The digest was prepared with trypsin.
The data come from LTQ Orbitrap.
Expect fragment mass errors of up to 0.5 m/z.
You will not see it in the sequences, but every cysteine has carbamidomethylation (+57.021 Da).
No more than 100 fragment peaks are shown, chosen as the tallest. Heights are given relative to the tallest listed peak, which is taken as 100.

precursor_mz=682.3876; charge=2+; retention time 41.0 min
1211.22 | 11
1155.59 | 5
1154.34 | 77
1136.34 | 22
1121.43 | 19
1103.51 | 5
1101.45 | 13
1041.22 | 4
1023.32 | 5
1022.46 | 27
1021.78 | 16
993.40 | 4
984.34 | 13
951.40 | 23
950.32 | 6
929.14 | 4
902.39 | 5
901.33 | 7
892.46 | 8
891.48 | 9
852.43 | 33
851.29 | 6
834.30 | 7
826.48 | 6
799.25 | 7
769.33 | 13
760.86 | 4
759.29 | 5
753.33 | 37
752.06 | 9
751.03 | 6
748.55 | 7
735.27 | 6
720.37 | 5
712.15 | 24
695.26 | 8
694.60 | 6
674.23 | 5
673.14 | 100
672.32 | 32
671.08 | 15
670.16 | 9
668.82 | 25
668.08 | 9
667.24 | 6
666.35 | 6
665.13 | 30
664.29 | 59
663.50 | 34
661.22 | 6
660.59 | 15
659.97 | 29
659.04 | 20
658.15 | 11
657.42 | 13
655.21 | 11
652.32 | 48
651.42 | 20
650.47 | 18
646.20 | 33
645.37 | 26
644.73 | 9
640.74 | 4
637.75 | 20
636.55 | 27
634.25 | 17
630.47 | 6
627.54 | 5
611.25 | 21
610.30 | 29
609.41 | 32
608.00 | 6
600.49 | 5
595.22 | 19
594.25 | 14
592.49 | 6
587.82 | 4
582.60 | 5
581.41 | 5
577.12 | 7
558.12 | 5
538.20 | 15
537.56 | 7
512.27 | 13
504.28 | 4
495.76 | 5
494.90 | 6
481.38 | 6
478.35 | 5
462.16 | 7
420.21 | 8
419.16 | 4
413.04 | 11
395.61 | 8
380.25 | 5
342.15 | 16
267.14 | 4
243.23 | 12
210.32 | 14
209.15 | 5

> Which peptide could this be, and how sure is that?
NQVAVVTGGGTGIGK(+6.02)
Assignment confidence: very high, 99%

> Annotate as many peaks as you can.
342.15 b3, 380.25 y4, 413.04 b4, 512.27 b5 or y12++, 538.20 y6, 594.25 b6-NH3, 595.22 y7, 611.25 b6, 634.25 y8-H2O, 652.32 y8, 673.14 precursor-H2O++, 695.26 b7-NH3, 712.15 b7, 735.27 y9-H2O, 753.33 y9, 769.33 b8, 834.30 y10-H2O, 852.43 y10, 951.40 y11, 984.34 b11, 1022.46 y12, 1103.51 y13-H2O, 1121.43 y13

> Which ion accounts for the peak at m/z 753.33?
The peak at m/z 753.33 comes from y9, that is, the last 9 residues (TGGGTGIGK), charge 1+.